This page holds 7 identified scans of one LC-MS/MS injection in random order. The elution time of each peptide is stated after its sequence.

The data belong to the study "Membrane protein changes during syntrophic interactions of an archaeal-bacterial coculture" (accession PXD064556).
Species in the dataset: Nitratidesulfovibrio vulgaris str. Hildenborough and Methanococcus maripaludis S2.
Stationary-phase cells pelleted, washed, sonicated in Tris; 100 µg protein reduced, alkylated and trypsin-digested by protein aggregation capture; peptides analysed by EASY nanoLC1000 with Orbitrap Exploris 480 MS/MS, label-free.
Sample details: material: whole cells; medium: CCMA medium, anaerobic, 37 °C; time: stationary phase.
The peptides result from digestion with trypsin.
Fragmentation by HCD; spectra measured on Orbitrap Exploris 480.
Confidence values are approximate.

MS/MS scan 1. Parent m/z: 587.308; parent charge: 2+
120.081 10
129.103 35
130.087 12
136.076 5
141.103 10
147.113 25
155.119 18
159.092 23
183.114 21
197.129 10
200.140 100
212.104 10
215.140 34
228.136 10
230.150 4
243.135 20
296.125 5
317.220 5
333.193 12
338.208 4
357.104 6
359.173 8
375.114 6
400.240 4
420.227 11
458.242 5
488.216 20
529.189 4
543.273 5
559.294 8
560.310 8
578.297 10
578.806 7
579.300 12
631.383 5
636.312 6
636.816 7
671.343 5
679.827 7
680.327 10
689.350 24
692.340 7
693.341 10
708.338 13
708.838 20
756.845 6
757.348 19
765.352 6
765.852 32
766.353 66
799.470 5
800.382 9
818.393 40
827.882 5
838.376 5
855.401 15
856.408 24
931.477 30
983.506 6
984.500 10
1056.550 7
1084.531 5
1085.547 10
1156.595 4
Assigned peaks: 147.113 [y1 +K]; 317.220 [y3 +GI]; 560.310 [y5 +NE]; 689.350 [y6 +E]; 818.393 [y7 +E]; 931.477 [y8 +L]; 243.135 [b2 +EL]; 129.103 [y1-18]; 130.087 [y1-17]; 671.343 [y6-18]; 800.382 [y7-18]; 338.208 [b3-18]; 215.140 [a2]; 578.297 [parent-18(2+)]
Putative IDs:
1) ELLEENEGIK (confidence 99%)
RT (min): 19.3

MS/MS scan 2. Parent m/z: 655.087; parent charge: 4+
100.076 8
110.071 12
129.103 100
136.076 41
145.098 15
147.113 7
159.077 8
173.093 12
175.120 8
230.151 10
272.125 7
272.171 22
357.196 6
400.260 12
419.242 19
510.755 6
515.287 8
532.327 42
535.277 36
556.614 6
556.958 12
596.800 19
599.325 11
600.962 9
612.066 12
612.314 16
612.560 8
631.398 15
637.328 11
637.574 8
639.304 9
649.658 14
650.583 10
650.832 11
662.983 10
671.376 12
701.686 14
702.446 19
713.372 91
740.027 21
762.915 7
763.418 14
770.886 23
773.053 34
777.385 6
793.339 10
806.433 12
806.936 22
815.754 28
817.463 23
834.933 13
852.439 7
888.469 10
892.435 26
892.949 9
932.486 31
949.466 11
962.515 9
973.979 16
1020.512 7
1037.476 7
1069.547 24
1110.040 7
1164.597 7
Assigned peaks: 175.120 [y1 +R]; 272.171 [y2 +P]; 419.242 [y3 +F]; 532.327 [y4 +L]; 631.398 [y5 +V]; 817.463 [y7 +DA]; 932.486 [y8 +D]; 1069.547 [y9 +H]; 535.277 [y9(2+)]; 599.325 [y10(2+) +K]; 713.372 [y12(2+) +PM]; 770.886 [y13(2+) +D]; 834.933 [y14(2+) +K]; 556.958 [y14(3+)]; 973.979 [y16(2+) +YD]; 649.658 [y16(3+)]; 701.686 [y18(3+) +GV]; 740.027 [y19(3+) +D]; 773.053 [y20(3+) +V]; 815.754 [y21(3+) +K]; 612.066 [y21(4+)]; 637.328 [y22(4+) +T]; 173.093 [b2 +AT]; 400.260 [b4 +KV]; 515.287 [b5 +D]; 671.376 [b7 +GV]; 949.466 [b9 +YD]; 596.800 [b11(2+) +KD]; 600.962 [b16(3+)]; 639.304 [b17(3+) +D]; 662.983 [b18(3+) +A]; 145.098 [a2]; 650.583 [parent-18(4+)]; 650.832 [parent-17(4+)]; 230.151 [internal TK]; 272.125 [internal VDG]; 357.196 [internal PMK]; 110.071 [immonium H]; 136.076 [immonium Y]; 612.314 [y21(4+) iso1]; 612.560 [y21(4+) iso2]; 637.574 [y22(4+) iso1]
Putative IDs:
1) ATKVDGVYDKDPMKHDDAVLFPR (confidence 99%)
RT (min): 22.2

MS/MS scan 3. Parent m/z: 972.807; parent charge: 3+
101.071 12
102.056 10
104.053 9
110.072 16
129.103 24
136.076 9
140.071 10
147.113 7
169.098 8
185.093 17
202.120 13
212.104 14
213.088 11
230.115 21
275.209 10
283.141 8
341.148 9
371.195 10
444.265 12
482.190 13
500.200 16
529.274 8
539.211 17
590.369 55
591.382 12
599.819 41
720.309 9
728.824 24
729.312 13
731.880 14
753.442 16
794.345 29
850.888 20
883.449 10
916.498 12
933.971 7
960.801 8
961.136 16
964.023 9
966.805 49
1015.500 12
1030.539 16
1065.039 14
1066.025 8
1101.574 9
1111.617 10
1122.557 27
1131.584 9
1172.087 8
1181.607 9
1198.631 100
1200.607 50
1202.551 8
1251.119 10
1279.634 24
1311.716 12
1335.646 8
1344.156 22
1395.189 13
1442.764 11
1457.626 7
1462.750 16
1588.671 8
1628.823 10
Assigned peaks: 147.113 [y1 +K]; 275.209 [y2 +K]; 590.369 [y5 +PAF]; 753.442 [y6 +Y]; 916.498 [y7 +Y]; 1030.539 [y8 +N]; 1101.574 [y9 +A]; 1198.631 [y10 +P]; 599.819 [y10(2+)]; 1311.716 [y11 +L]; 1442.764 [y12 +M]; 1628.823 [y14 +GE]; 883.449 [y15(2+) +H]; 933.971 [y16(2+) +T]; 1015.500 [y17(2+) +Y]; 1065.039 [y18(2+) +V]; 1122.557 [y19(2+) +D]; 1172.087 [y20(2+) +V]; 1200.607 [y21(2+) +G]; 1251.119 [y22(2+) +T]; 1279.634 [y23(2+) +G]; 1344.156 [y24(2+) +E]; 230.115 [b2 +QT]; 129.103 [y1-18]; 1181.607 [y10-17]; 1335.646 [y24-17(2+)]; 212.104 [b2-18]; 213.088 [b2-17]; 341.148 [b3-18]; 500.200 [b5-17]; 1457.626 [b14-17]; 728.824 [b14-18(2+)]; 729.312 [b14-17(2+)]; 1588.671 [b15-17]; 794.345 [b15-18(2+)]; 850.888 [b16-18(2+)]; 101.071 [a1]; 202.120 [a2]; 966.805 [parent-18(3+)]; 169.098 [internal PA]; 283.141 [internal PAN]; 371.195 [internal GVDV]; 444.265 [internal PAFK]; 102.056 [immonium E]; 104.053 [immonium M]; 110.072 [immonium H]; 136.076 [immonium Y]
Putative IDs:
1) QTEGTGVDVYTHGEMLPANYYPAFKK (confidence 99%)
RT (min): 28.9

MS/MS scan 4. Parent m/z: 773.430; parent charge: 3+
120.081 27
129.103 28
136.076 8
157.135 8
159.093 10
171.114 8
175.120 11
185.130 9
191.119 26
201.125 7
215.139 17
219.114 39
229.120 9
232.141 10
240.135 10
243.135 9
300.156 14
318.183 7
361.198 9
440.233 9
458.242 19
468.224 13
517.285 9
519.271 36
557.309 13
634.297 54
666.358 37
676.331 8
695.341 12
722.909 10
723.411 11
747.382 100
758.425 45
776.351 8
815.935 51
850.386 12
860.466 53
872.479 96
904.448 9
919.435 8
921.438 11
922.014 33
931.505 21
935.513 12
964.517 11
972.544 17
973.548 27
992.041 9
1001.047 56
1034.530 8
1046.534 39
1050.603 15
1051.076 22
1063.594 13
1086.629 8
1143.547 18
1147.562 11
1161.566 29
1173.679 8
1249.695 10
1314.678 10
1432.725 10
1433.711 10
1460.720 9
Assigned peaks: 175.120 [y1 +R]; 232.141 [y2 +G]; 517.285 [y4 +RE]; 666.358 [y12(2+)]; 722.909 [y13(2+) +I]; 758.425 [y14(2+) +A]; 815.935 [y15(2+) +D]; 872.479 [y16(2+) +I]; 922.014 [y17(2+) +V]; 972.544 [y18(2+) +T]; 1001.047 [y19(2+) +G]; 219.114 [b2 +AF]; 318.183 [b3 +V]; 1314.678 [y12-17]; 992.041 [y19-18(2+)]; 458.242 [b5-18]; 557.309 [b6-18]; 191.119 [a2]; 157.135 [internal AI-28]; 185.130 [internal AI]; 201.125 [internal TV]; 229.120 [internal ID]; 300.156 [internal IDA]; 120.081 [immonium F]; 723.411 [y13(2+) iso1]
Putative IDs:
1) AFVGTVIDAIPSALFALDREGR (confidence 99%)
RT (min): 51.2

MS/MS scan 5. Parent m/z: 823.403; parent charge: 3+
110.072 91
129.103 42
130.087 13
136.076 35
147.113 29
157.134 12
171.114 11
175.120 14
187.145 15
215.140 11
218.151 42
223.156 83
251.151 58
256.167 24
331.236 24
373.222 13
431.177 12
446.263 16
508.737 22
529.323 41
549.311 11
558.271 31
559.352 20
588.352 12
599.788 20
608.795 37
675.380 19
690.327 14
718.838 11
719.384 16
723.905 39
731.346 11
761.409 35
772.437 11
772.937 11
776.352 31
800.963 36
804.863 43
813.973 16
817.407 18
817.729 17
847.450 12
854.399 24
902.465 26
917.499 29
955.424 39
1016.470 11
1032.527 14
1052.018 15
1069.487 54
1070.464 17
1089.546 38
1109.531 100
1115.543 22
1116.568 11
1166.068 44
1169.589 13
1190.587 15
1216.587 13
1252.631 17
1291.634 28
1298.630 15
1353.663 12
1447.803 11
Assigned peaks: 147.113 [y1 +K]; 218.151 [y2 +A]; 331.236 [y3 +I]; 446.263 [y4 +D]; 559.352 [y5 +I]; 761.409 [y7 +SD]; 917.499 [y9 +GV]; 1032.527 [y10 +D]; 1089.546 [y11 +G]; 1353.663 [y13 +TY]; 1052.018 [y19(2+)]; 1109.531 [y20(2+) +D]; 1166.068 [y21(2+) +I]; 251.151 [b2 +HI]; 1016.470 [b8]; 508.737 [b8(2+)]; 1115.543 [b9 +V]; 558.271 [b9(2+)]; 1216.587 [b10 +T]; 608.795 [b10(2+)]; 690.327 [b11(2+) +Y]; 718.838 [b12(2+) +G]; 776.352 [b13(2+) +D]; 804.863 [b14(2+) +G]; 854.399 [b15(2+) +V]; 955.424 [b17(2+) +SD]; 1069.487 [b19(2+) +ID]; 129.103 [y1-18]; 130.087 [y1-17]; 599.788 [b10-18(2+)]; 223.156 [a2]; 817.729 [parent-17(3+)]; 431.177 [internal SDID]; 110.072 [immonium H]; 136.076 [immonium Y]
Putative IDs:
1) HIDTDRFMVTYGDGVSDIDIAK (confidence 99%)
RT (min): 30.3

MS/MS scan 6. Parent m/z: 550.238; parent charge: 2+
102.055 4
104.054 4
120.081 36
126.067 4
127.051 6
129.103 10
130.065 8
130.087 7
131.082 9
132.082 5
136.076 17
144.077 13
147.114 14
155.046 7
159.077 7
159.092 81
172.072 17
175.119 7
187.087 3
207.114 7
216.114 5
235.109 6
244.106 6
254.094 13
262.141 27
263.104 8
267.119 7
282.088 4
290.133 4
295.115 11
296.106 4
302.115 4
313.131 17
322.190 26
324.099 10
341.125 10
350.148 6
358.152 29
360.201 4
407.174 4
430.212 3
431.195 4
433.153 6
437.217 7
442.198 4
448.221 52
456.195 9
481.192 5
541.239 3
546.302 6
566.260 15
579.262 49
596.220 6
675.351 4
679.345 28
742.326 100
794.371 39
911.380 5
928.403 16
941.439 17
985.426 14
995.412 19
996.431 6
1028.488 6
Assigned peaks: 147.114 [y1 +K]; 262.141 [y2 +D]; 448.221 [y3 +W]; 579.262 [y4 +M]; 290.133 [y4(2+)]; 742.326 [y5 +Y]; 928.403 [y6 +W]; 985.426 [y7 +G]; 172.072 [b2 +NG]; 358.152 [b3 +W]; 129.103 [y1-18]; 130.087 [y1-17]; 430.212 [y3-18]; 431.195 [y3-17]; 911.380 [y6-17]; 456.195 [y6-17(2+)]; 155.046 [b2-17]; 341.125 [b3-17]; 144.077 [a2]; 541.239 [parent-18(2+)]; 267.119 [internal YM-28]; 295.115 [internal YM]; 302.115 [internal WD]; 407.174 [internal GWY]; 433.153 [internal MWD]; 481.192 [internal WYM]; 596.220 [internal YMWD]; 104.054 [immonium M]; 136.076 [immonium Y]; 159.092 [immonium W]
Putative IDs:
1) NGWYMWDK (confidence 99%)
RT (min): 32.3

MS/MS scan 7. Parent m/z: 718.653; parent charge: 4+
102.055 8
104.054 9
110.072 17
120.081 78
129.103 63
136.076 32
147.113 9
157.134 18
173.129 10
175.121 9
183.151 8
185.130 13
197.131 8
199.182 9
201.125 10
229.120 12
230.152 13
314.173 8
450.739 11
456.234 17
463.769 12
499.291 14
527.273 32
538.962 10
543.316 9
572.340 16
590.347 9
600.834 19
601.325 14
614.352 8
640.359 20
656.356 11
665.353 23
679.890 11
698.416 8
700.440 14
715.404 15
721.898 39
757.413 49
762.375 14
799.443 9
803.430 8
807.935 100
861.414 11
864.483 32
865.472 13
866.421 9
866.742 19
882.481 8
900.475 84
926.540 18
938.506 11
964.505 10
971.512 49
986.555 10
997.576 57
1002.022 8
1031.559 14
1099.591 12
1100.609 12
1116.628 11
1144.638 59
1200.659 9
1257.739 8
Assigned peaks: 175.121 [y1 +R]; 456.234 [y4 +GHS]; 527.273 [y5 +A]; 640.359 [y6 +L]; 803.430 [y7 +Y]; 900.475 [y8 +P]; 450.739 [y8(2+)]; 971.512 [y9 +A]; 1099.591 [y10 +K]; 1200.659 [y11 +T]; 600.834 [y11(2+)]; 665.353 [y12(2+) +E]; 721.898 [y13(2+) +I]; 757.413 [y14(2+) +A]; 807.935 [y15(2+) +T]; 538.962 [y15(3+)]; 864.483 [y16(2+) +I]; 698.416 [b6]; 926.540 [b8 +ID]; 463.769 [b8(2+)]; 997.576 [b9 +A]; 499.291 [b9(2+)]; 1144.638 [b10 +F]; 1257.739 [b11 +I]; 679.890 [b12(2+) +T]; 715.404 [b13(2+) +A]; 986.555 [b18(2+)]; 1116.628 [b20(2+) +PY]; 882.481 [y8-18]; 656.356 [y12-18(2+)]; 157.134 [internal AI-28]; 185.130 [internal AI]; 201.125 [internal ID-28]; 229.120 [internal ID]; 230.152 [internal TK]; 314.173 [internal AIE]; 102.055 [immonium E]; 110.072 [immonium H]; 120.081 [immonium F]; 136.076 [immonium Y]
Putative IDs:
1) KLVQQTIDAFITAIETKAPYLAGHSR (confidence 99%)
RT (min): 47.3